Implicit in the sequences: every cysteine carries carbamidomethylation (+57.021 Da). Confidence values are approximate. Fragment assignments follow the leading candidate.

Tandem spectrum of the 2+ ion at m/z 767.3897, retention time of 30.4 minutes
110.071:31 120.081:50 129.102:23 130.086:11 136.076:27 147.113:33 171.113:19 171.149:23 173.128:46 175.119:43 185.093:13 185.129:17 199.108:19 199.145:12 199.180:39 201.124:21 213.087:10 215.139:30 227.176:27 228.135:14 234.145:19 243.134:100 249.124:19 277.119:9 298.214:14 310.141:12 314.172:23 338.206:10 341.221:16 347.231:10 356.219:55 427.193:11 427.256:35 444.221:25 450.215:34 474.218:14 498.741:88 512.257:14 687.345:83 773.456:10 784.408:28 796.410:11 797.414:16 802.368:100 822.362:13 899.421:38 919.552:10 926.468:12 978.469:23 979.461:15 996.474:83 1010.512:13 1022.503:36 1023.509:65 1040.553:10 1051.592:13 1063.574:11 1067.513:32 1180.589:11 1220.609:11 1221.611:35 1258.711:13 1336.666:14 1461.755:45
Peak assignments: 996.47 is b9-NH3+, 120.08 is immonium F, 175.12 is y1+, 1022.50 is y8+, 314.17 is b3+, 171.15 is a2+, 199.15 is b2+, 1220.61 is y10+, 796.41 is y6+
Best match: VVDPTPEQFQAFR (probable)
Chemical formula: C70H104N18O21; Calculated monoisotopic mass: 1532.7623 Da; Error: +1.6 ppm; Share of listed intensity explained: 16%; Bonds covered: 5 of 12; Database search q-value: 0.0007; Species: Homo sapiens

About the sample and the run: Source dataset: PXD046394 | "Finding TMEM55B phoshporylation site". Source organism: Homo sapiens. Cleavage enzyme: trypsin. Peptides were fragmented with HCD and the spectra were recorded on Orbitrap Fusion Lumos.